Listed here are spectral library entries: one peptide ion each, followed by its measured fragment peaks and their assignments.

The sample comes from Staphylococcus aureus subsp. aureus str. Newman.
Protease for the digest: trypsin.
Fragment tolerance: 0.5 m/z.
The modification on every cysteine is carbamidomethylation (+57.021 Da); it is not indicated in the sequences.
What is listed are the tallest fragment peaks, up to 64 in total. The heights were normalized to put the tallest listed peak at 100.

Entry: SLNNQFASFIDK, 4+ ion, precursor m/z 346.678
129.00	15	?
129.99	7	?
147.06	30	y1
175.22	9	?
176.14	6	?
183.19	5	b2-H2O
186.12	4	?
187.04	14	?
188.14	5	?
193.29	3	?
199.10	11	?
200.23	11	?
201.12	7	?
208.33	3	?
209.18	4	?
213.16	3	?
215.05	13	?
216.14	4	?
217.23	5	?
219.17	4	?
222.78	24	?
223.75	5	?
225.15	5	?
227.23	9	?
229.12	4	?
231.12	3	?
232.20	6	?
233.18	6	?
234.31	9	?
236.42	3	?
241.29	7	?
242.18	10	?
243.14	53	?
246.21	5	?
248.02	5	?
278.18	26	?
279.19	21	?
294.12	36	?
302.21	35	?
306.26	40	?
328.26	31	?
329.26	34	?
334.63	31	?
340.31	93	?
385.26	64	?
386.34	87	?
399.22	27	?
405.50	54	?
411.62	100	?
414.25	18	y7²⁺
427.19	29	?
436.26	79	?
445.30	17	?
462.33	11	?
466.32	11	?
469.37	11	y8-H2O²⁺
481.35	13	?
513.33	12	?
522.36	9	y4
548.57	4	?
558.31	6	?
592.28	5	?
644.42	10	?
743.49	11	?
Confidence: 0.95

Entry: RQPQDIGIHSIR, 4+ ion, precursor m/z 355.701
127.13	1	?
137.12	3	?
143.10	23	b2²⁺
144.09	2	?
153.13	2	?
155.12	8	?
158.12	2	?
167.10	2	?
169.16	5	?
171.08	8	?
175.17	8	y1
181.14	2	?
183.12	2	?
185.11	4	?
187.35	1	?
190.13	1	?
197.14	12	?
199.14	7	?
200.18	3	?
201.15	2	?
224.14	36	?
226.07	7	?
227.24	3	?
228.12	6	?
229.25	2	?
233.23	1	?
235.21	1	?
240.12	1	?
241.54	4	?
242.20	5	?
245.20	1	?
246.25	3	?
247.27	2	?
255.63	14	b4²⁺
267.01	55	?
268.04	10	?
285.18	21	b2
304.76	42	?
332.83	97	?
337.28	73	?
338.30	24	?
341.63	25	y6²⁺
346.54	22	?
347.20	19	y9³⁺
373.56	16	?
398.26	16	y7²⁺ or b7²⁺
399.27	8	?
402.24	7	?
411.39	7	?
433.49	100	?
455.85	69	y8²⁺
482.21	22	a4
483.18	8	?
510.42	4	b4
511.34	5	?
538.58	4	?
539.42	58	?
540.38	12	?
551.28	6	?
555.41	3	?
578.51	2	?
591.21	1	?
625.41	4	?
697.61	3	?
Confidence: 0.95

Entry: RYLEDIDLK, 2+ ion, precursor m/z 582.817
242.25	3	y2-H2O
244.12	1	?
260.18	27	y2
339.20	1	?
375.23	2	y3
453.52	2	?
488.32	17	y4
489.37	1	y4 13C
548.68	1	?
551.64	1	?
560.36	1	?
562.32	5	b4
564.55	4	?
565.41	2	?
573.70	16	precursor-H2O²⁺
574.41	9	?
603.53	2	y5
623.26	1	?
677.34	36	b5
678.40	6	b5 13C
691.23	2	?
706.53	1	?
707.50	2	?
732.20	2	?
762.52	1	?
763.50	2	?
766.32	1	?
790.54	6	b6
807.55	1	?
833.68	1	?
888.55	2	?
905.49	100	b7
906.48	23	b7 13C
1008.62	2	?
1018.58	18	b8
1019.61	5	b8 13C
1036.71	2	?
Confidence: 0.99